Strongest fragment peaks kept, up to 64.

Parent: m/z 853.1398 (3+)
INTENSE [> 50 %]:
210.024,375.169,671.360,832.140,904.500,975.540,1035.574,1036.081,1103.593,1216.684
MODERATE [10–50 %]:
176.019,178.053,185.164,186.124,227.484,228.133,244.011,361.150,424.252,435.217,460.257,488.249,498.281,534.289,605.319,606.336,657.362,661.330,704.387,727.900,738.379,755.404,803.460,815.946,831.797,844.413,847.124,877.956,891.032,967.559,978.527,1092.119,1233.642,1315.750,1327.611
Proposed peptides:
#1 GGIM[Oxidation]LPEKSQGKVLQATVVAVGSGSK: 99%
PTMs: oxidation on M4
Elemental formula: C110H193N31O36S
Intensity explained: 65%
Backbone bonds with an ion: 13 of 25
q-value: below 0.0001
From protein: 10 kDa heat shock protein, mitochondrial (HSPE1, P61604)
Taxon: Homo sapiens
Interpreted peaks: int. GK = 186.124; b3 = 228.133; b4 = 375.169; b5-CH4SO = 424.252; y5 = 435.217; a5 = 460.257; b5 = 488.249; y6 = 534.289; y7 = 605.319; b13^2 = 671.360; y8 = 704.387; b14^2 = 727.900; y9 = 803.460; precursor-CH4SO^3 = 831.797; precursor-H2O^3 = 847.124; y10 = 904.500; y11 = 975.540; y20-NH3^2 = 978.527; y21^2 = 1035.574; y21^2+i = 1036.081; y22^2 = 1092.119; y12 = 1103.593; y13 = 1216.684; y14 = 1315.750

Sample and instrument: Organisms in this study: Homo sapiens and Mus musculus. Protein digestion was performed with trypsin. Instrument of acquisition: Q Exactive.